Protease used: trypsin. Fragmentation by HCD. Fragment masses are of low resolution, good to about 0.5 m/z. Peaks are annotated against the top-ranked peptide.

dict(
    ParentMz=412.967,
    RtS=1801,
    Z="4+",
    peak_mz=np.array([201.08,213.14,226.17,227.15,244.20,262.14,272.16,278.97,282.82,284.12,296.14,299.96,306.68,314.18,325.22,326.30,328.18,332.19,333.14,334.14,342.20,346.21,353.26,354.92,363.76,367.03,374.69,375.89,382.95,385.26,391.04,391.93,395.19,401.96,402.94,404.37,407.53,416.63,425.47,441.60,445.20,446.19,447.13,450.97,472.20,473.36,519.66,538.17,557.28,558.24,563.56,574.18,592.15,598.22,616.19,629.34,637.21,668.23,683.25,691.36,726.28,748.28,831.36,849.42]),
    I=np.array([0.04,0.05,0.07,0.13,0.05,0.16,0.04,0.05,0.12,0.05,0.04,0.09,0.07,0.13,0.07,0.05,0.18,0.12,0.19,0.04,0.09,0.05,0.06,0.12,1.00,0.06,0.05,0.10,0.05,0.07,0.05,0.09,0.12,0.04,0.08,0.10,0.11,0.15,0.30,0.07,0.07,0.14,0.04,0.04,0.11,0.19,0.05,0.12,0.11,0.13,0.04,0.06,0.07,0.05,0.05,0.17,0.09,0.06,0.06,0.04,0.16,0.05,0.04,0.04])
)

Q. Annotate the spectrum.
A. 262.14 y2 +DK | 333.14 y3 +A | 446.19 y4 +L | 332.19 b3 +GHH | 445.20 b4 +I | 592.15 b5 +F | 691.36 b6 +V | 748.28 b7 +G | 374.69 b7²⁺ | 849.42 b8 +T | 425.47 b8²⁺ | 538.17 b10²⁺ +PE | 557.28 y5-NH3 | 391.93 y7-H2O²⁺ | 314.18 b3-H2O | 447.13 y4 iso1

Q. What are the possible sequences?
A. GHHIFVGTPEQLADK
ID confidence: 99%
Also possible: -